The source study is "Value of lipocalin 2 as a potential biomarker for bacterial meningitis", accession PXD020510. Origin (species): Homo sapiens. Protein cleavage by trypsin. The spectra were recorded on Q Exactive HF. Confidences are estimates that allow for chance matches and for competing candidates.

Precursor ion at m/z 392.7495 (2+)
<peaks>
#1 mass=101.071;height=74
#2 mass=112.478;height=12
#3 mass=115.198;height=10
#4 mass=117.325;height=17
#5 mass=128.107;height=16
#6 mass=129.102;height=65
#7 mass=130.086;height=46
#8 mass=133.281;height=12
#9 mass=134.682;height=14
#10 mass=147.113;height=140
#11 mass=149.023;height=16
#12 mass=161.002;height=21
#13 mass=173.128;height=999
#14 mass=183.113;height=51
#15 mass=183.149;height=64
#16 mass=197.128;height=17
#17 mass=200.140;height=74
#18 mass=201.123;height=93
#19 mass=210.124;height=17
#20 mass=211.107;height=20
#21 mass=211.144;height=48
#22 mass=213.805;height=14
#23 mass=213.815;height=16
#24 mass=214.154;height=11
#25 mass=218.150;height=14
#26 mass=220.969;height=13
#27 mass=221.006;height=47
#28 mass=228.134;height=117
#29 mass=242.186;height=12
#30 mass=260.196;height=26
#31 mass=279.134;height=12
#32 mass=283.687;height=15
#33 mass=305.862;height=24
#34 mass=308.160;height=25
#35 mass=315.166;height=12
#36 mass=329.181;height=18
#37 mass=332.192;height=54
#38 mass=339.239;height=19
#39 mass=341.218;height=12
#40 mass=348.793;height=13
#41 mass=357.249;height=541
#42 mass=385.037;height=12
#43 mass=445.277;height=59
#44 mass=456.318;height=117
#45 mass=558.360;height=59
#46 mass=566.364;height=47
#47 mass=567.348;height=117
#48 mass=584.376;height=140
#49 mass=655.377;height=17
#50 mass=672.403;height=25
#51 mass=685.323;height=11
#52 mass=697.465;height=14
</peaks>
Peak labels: 147.113 [y1 +K], 260.196 [y2 +L], 357.249 [y3 +P], 456.318 [y4 +V], 584.376 [y5 +Q], 697.465 [y6 +L], 201.123 [b2 +SL], 329.181 [b3 +Q], 129.102 [y1-H2O], 130.086 [y1-NH3], 242.186 [y2-H2O], 339.239 [y3-H2O], 567.348 [y5-NH3], 183.113 [b2-H2O], 173.128 [a2], 183.149 [internal PL-CO], 197.128 [internal VP], 200.140 [internal QV-CO], 211.144 [internal PL], 228.134 [internal QV], 341.218 [internal LQV], 101.071 [Imm-Q]
Ranking:
#1 SLQVPLK (confident, 99%)
Modified residues: none
Chemical formula: C36H65N9O10
Calculated monoisotopic mass: 783.4854 Da
Intensity explained: 81%
Cleavages seen: 6 of 6
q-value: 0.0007
Precursor neutral mass: 783.484 Da
Cleavage: one end was not made by the enzyme
Stretches of unproven order: none